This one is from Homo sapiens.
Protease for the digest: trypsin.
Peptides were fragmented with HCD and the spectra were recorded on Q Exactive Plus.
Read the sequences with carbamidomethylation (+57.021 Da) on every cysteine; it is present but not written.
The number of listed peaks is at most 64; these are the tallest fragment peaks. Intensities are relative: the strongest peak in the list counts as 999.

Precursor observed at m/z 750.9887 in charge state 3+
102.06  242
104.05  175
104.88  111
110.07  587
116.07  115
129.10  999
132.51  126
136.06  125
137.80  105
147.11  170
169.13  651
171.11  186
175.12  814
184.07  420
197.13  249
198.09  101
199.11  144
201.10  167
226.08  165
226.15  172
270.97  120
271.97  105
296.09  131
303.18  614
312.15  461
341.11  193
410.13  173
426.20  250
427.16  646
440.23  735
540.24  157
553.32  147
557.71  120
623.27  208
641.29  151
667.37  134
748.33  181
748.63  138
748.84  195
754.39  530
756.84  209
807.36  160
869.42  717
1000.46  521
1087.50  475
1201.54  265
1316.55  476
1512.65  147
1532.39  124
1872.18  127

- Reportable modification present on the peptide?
  Yes, the peptide bears phosphorylation on S2.

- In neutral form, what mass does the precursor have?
  2249.944 Da. Working: subtract the proton mass 1.00728 from the m/z, then multiply by 3.

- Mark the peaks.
  175.12 = y1 +R, 303.18 = y2 +Q, 440.23 = y3 +H, 553.32 = y4 +I, 667.37 = y5 +N, 754.39 = y6 +S, 869.42 = y7 +D, 1000.46 = y8 +M, 1087.50 = y9 +S, 1201.54 = y10 +N, 1316.55 = y11 +D, 756.84 = y13 2+ +PV, 807.36 = y14 2+ +T, 748.33 = y13-NH3 2+, 184.07 = b2-H3PO4, 427.16 = b4-H3PO4, 540.24 = b5-H3PO4, 641.29 = b6-H3PO4, 169.13 = PV-CO internal, 171.11 = TP-CO internal, 197.13 = PV internal, 199.11 = TP internal, 312.15 = PVD internal, 426.20 = PVDN internal, 104.05 = M immonium, 110.07 = H immonium, 748.84 = y13-NH3 2+ M+1

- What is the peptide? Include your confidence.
  NS(ph)QDITPVDNSMDSNIHQR
Reliability: 99%